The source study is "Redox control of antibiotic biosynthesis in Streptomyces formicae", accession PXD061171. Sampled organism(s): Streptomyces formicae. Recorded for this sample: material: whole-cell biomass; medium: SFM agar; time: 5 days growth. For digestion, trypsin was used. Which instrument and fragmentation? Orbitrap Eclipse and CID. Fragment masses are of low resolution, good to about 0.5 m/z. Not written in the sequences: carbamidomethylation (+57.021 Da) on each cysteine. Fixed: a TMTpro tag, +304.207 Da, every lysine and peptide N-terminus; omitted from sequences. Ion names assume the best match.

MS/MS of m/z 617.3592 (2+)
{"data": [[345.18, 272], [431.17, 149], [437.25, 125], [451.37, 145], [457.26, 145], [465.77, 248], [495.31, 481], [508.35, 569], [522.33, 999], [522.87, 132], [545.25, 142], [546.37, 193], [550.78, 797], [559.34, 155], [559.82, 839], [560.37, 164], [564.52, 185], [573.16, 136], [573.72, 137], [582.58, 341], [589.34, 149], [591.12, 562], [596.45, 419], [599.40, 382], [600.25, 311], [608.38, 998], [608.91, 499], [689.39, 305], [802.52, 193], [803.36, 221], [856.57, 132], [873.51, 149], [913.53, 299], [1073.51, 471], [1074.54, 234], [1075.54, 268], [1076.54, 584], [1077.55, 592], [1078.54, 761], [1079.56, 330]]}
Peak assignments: 545.25 = y6, 689.39 = b3 +LRD, 802.52 = b4 +L, 873.51 = b5 +A, 437.25 = b5²⁺, 465.77 = b6²⁺ +G, 522.33 = b7²⁺ +L, 856.57 = b5-NH3, 913.53 = b6-NH3, 546.37 = a2, 608.38 = prec-H2O²⁺
Match: LRDLAGLGD
Est. probability: 0.99
Calculated monoisotopic mass: 1232.7049 Da | Explained intensity: 27% | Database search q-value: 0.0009 | Protein: Enoyl-CoA hydratase (KY5_1755c, A0A291Q5L4) | Position in protein: 259-267 | Observed mass: 1232.704 Da | Residues the ladder does not order: L1-D3, G8-D9